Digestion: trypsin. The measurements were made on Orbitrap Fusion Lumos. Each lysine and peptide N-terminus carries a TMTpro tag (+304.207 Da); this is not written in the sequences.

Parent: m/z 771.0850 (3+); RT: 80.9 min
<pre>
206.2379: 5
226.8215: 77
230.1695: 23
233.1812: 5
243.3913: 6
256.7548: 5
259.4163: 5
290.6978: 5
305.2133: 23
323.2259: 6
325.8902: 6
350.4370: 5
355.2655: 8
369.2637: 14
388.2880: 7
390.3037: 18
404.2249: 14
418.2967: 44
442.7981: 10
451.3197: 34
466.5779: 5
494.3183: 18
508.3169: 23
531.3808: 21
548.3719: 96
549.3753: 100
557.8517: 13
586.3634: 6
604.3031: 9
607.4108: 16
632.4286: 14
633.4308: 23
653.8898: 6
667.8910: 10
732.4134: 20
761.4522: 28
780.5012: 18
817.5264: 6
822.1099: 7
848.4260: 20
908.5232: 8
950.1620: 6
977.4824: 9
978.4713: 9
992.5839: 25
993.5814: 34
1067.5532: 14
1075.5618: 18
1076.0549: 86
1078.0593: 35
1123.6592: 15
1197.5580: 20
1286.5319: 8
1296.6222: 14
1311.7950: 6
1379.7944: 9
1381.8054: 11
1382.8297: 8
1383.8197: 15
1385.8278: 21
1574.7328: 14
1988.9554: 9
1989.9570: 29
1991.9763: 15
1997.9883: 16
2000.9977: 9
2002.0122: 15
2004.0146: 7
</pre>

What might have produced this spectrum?
  KFMVGYEMLAETQR 0.99

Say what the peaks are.
305.2133  whole tag
369.2637  b1++
404.2249  y3+
442.7981  b2++
508.3169  b3++
557.8517  b4++
586.3634  b5++
604.3031  y5+
667.8910  b6++
732.4134  b7++
848.4260  y7+
977.4824  y8+
1197.5580  y10+
1296.6222  y11+
1574.7328  y13+

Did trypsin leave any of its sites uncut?
The peptide has 1, after K1.